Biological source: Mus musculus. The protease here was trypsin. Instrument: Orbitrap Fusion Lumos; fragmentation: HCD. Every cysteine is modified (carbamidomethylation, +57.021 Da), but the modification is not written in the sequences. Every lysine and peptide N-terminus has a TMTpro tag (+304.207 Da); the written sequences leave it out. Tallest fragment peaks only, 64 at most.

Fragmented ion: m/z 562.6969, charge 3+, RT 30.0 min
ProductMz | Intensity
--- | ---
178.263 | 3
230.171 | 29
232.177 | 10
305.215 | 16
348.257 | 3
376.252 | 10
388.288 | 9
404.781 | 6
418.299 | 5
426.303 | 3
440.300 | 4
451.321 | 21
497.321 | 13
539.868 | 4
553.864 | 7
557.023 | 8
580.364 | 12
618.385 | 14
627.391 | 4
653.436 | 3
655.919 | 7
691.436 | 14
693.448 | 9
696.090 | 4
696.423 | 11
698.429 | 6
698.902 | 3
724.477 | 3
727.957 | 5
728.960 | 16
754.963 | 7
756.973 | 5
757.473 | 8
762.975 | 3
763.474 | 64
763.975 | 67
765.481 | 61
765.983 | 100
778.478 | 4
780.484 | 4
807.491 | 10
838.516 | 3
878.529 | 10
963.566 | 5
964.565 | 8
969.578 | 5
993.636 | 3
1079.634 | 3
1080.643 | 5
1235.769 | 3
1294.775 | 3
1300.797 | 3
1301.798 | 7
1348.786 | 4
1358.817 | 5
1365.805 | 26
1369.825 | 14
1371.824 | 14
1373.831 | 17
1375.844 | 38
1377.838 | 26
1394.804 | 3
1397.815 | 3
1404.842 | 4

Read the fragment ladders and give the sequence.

Precursor m/z = 562.6969, charge = 3+, neutral mass = 1685.069 Da.

y series from the C-terminal end, starting value H2O + H+ (19.018):
y1 451.321: +432.303 = K(+304.21)
y2 580.364: +129.043 = E
y3 693.448: +113.084 = L/I
y4 807.491: +114.043 = N
y5 878.529: +71.038 = A
From the last y ion to the intact peptide (MH+): 807.55 = a gap that fits A + K(+304.21), after taking off the terminal +304.21 (order open)

Beginning at a proton (1.007), read the b ions from the N-terminus:
b1 376.252: +375.245 = A with the terminal +304.21
b(n) 993.636: +617.384 = an open gap
b(n) 1235.769: +242.133 = a gap that fits E + L/I (order open)
Delta (MH+ - H2O - last b): 432.30 = K(+304.21)

Joining the ladders at b 376.252 and y 878.529: 432.30 = K(+304.21)

The peptide assignment is AKANLEK, for which the calculated mass is 1685.066 Da. Telling L from I takes more than these masses.

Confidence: 99%
Ion assignments: 305.215 (intact tag); 348.257 (a1); 376.252 (b1); 404.781 (b2++); 440.300 (b3++); 451.321 (y1); 497.321 (b4++); 553.864 (b5++); 557.023 (p-NH3+++); 580.364 (y2); 618.385 (b6++); 655.919 (y6++); 693.448 (y3); 807.491 (y4); 878.529 (y5); 993.636 (b4); 1235.769 (b6)